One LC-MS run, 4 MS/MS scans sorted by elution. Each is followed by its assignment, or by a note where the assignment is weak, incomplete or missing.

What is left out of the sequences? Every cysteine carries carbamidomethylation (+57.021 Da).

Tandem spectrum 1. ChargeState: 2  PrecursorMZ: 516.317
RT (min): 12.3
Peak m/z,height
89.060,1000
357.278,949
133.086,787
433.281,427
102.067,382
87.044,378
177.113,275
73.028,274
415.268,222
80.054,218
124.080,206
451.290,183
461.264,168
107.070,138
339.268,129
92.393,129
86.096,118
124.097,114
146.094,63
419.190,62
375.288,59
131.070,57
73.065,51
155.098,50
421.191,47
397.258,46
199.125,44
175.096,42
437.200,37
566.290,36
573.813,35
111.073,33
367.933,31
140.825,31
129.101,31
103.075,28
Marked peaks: nothing assigned
Putative peptide: unidentified

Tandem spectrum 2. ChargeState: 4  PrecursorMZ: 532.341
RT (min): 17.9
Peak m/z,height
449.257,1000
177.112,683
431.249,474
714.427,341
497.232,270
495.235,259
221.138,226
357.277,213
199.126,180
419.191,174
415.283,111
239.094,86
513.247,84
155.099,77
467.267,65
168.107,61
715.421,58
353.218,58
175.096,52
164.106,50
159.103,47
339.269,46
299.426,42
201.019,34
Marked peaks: nothing assigned
Putative peptide: no peptide assigned

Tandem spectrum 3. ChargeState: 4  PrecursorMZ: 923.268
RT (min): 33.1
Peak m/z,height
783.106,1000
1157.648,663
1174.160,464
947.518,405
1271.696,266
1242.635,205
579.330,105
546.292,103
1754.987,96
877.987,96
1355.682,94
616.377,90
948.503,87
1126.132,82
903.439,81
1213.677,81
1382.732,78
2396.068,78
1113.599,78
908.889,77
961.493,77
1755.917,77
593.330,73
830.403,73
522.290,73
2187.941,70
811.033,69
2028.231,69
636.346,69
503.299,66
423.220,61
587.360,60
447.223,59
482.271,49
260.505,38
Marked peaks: 587.360: y5 | 1113.599: y9 | 1754.987: y15 | 877.987: y15(2+) | 1174.160: y21(2+) | 783.106: y21(3+) | 961.493: b9 | 423.220: internal PPVE | 522.290: internal PPVEV | 593.330: internal PPVEVA
Putative peptide: LLTYNGDLALVGLPPVEVAPALNVFEFIHLGNRK, weak, 60%

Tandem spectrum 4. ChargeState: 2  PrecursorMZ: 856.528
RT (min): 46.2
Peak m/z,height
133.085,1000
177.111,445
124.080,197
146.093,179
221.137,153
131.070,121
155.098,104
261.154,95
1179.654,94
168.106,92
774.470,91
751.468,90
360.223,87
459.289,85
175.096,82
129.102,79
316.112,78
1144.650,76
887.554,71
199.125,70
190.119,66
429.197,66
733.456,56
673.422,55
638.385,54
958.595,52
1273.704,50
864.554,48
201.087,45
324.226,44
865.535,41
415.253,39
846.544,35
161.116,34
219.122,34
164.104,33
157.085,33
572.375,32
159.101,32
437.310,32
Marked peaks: nothing assigned
Putative peptide: unidentified
A peptide near this m/z would explain some peaks: EGKPLLIIAEDIEGEALTTLVVNK (3+), giving 261.154: y2 | 360.223: y3 | 572.375: y5 | 638.385: b6 | 673.422: y6 | 751.468: b7 | 774.470: y7 | 864.554: b8 | 887.554: y8 | 958.595: y9 | 1144.650: y11 | 1273.704: y12

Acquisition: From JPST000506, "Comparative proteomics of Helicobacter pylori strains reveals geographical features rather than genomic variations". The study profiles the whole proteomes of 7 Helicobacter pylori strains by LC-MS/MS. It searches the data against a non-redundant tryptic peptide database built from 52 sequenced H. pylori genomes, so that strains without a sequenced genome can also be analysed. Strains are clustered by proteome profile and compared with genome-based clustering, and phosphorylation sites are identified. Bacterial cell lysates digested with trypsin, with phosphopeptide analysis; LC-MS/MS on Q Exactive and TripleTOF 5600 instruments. The sample: organism: Helicobacter pylori. Proteins were digested with trypsin.